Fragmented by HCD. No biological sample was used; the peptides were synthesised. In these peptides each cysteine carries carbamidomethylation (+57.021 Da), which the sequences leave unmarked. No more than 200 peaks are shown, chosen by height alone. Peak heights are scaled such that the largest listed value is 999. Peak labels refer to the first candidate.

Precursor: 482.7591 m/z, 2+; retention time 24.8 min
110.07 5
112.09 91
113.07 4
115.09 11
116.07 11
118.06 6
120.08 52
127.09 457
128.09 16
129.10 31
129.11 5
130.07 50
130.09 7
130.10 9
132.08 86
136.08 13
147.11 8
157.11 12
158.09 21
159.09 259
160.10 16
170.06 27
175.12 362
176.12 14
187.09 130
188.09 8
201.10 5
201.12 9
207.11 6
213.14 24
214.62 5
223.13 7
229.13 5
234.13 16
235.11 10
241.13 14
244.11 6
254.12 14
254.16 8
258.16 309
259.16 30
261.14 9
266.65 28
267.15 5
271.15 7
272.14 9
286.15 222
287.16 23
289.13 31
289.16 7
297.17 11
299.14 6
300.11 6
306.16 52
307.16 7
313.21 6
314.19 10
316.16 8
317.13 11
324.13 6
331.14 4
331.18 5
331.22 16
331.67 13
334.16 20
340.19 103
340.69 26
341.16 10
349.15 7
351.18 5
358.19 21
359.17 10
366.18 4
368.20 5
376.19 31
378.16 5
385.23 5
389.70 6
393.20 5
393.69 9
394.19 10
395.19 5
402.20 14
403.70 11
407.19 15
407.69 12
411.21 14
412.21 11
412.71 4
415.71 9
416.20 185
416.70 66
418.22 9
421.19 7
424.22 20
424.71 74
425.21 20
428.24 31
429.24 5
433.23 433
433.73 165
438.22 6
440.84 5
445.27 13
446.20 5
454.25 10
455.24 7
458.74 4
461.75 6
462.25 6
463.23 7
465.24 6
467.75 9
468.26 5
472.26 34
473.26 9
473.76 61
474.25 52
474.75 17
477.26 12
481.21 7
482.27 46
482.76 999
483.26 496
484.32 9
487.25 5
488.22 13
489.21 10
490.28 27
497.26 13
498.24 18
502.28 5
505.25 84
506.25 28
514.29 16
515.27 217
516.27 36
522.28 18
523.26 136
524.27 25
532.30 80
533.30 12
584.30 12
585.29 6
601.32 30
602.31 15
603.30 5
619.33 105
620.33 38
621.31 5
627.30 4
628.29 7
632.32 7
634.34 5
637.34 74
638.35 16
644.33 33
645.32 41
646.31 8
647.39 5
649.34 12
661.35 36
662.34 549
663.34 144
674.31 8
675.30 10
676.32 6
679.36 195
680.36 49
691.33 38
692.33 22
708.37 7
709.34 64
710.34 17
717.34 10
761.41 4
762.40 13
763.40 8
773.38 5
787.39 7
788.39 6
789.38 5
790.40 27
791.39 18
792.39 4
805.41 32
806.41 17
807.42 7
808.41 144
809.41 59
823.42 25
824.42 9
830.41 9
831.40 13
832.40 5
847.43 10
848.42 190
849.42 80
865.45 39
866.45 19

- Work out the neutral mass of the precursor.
  963.504 Da [(m/z − 1.00728) × 2].

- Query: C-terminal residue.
  Arginine (R).

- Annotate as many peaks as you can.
  175.12 → y1+
331.22 → y2+
445.27 → y3+
532.30 → y4+
266.65 → y4++
679.36 → y5+
340.19 → y5++
865.45 → y6+
286.15 → b2+
433.23 → b3+
790.40 → b6+
157.11 → y1-H2O+
158.09 → y1-NH3+
313.21 → y2-H2O+
314.19 → y2-NH3+
428.24 → y3-NH3+
514.29 → y4-H2O+
515.27 → y4-NH3+
661.35 → y5-H2O+
662.34 → y5-NH3+
331.18 → y5-H2O++
331.67 → y5-NH3++
847.43 → y6-H2O+
848.42 → y6-NH3+
424.22 → y6-H2O++
424.71 → y6-NH3++
773.38 → b6-NH3+
258.16 → a2+
762.40 → a6+
473.76 → prec-H2O++
474.25 → prec-NH3++
482.76 → prec++
207.11 → int. FS-CO
235.11 → int. FS
271.15 → int. NR
306.16 → int. WF-CO
331.14 → int. FSN-H2O
334.16 → int. WF
349.15 → int. FSN
421.19 → int. WFS
505.25 → int. FSNR
112.09 → immonium R-NH3
120.08 → immonium F
129.11 → immonium R
159.09 → immonium W
160.10 → immonium W iso1
176.12 → y1+ iso1
259.16 → a2+ iso1
267.15 → y4++ iso1
287.16 → b2+ iso1
307.16 → int. WF-CO iso1
340.69 → y5++ iso1
425.21 → y6-NH3++ iso1
429.24 → y3-NH3+ iso1
474.75 → prec-NH3++ iso1
483.26 → prec++ iso1
516.27 → y4-NH3+ iso1
533.30 → y4+ iso1
663.34 → y5-NH3+ iso1
680.36 → y5+ iso1
849.42 → y6-NH3+ iso1
866.45 → y6+ iso1

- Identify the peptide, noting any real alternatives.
  VWFSNRR, probability 0.99

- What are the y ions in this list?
  y1, y2, y3, y4, y5 and y6.